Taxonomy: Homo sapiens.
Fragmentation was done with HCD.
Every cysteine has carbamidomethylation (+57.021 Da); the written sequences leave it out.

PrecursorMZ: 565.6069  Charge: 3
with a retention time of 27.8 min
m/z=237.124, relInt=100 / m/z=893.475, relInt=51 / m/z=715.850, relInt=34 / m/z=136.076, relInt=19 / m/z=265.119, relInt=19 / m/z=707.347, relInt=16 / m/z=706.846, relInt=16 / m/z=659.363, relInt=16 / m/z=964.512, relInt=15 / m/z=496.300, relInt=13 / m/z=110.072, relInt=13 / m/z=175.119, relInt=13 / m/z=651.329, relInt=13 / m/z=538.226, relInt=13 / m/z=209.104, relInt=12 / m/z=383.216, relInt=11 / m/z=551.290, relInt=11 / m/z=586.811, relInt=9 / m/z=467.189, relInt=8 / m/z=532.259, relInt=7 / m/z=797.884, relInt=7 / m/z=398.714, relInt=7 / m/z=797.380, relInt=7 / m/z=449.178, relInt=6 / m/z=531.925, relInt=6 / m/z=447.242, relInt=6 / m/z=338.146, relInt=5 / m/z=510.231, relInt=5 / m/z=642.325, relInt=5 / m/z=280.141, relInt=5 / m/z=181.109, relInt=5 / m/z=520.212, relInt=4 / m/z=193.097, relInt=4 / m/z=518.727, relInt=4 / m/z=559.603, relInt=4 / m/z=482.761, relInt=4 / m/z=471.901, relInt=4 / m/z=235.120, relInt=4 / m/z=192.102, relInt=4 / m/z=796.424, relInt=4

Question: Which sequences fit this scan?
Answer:
1. TYEEAHAPHYIAHR [very strong, 99%]

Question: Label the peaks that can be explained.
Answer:
mz,ion
110.072,immonium H
136.076,immonium Y
175.119,y1
181.109,int. AH-CO
209.104,int. AH
235.120,int. PH
237.124,a2
265.119,b2
280.141,int. AHA
338.146,int. EAH
383.216,y3
398.714,y6++
447.242,y7++
467.189,int. EEAH
482.761,y8++
496.300,y4
518.727,b9++
531.925,y13+++
532.259,y13+++ isotope
551.290,y9++
559.603,precursor-H2O+++
586.811,y10++
651.329,y11++
659.363,y5
706.846,y12-H2O++
707.347,y12-H2O++ isotope
715.850,y12++
796.424,y6
797.380,y13++
797.884,y13++ isotope
893.475,y7
964.512,y8